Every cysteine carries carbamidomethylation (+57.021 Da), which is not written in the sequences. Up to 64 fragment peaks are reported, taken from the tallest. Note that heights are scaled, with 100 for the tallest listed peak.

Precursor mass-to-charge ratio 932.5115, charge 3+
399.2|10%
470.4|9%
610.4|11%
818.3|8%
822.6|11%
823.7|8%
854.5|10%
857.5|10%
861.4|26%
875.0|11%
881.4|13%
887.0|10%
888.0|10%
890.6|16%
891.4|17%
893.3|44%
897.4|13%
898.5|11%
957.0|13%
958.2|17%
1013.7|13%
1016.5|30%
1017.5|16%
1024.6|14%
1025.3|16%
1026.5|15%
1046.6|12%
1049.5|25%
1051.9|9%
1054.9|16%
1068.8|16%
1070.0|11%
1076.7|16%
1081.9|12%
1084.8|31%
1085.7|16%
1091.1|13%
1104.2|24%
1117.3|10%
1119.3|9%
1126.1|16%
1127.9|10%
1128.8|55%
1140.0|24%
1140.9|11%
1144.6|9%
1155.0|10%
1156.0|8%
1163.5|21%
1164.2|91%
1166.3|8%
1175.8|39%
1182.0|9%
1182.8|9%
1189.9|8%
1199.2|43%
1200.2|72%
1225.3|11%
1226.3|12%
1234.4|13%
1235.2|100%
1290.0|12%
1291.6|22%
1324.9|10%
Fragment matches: y9 (1016.5), y10 (1144.6), y15++ (857.5), y16++ (893.3), y17++ (957.0), y18++ (1013.7), y19++ (1049.5), y20++ (1084.8), y23++ (1199.2), y25++ (1291.6), y25+++ (861.4), b4 (399.2), b5 (470.4), b18++ (890.6), b21++ (1024.6), b24++ (1225.3), b7-H2O (610.4), y9 M+1 (1017.5)
ID: DVIAAASAALKAAQRTIKPGNTNWQVT
Match confidence: 0.99
Calculated mass: 2794.5090 Da | Error: +1.3 ppm | Intensity explained: 29% | Bonds covered: 13 of 26 | Protein match: Curved DNA-binding protein (cdb4, Q09184) | Species: Schizosaccharomyces pombe

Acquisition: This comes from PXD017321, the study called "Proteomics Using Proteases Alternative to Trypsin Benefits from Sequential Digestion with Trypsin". Species of origin: Schizosaccharomyces pombe OY26. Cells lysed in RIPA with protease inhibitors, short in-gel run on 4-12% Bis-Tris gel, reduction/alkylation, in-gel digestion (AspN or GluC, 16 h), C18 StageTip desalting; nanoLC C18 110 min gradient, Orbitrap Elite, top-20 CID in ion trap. Sample details: strain: oy26; material: whole cell lysate; extract: in-gel digest with AspN. Protease: Asp-N. Tandem mass spectra were obtained on LTQ Orbitrap Elite by means of CID fragmentation. MS2 resolution: low (0.5 m/z tolerance).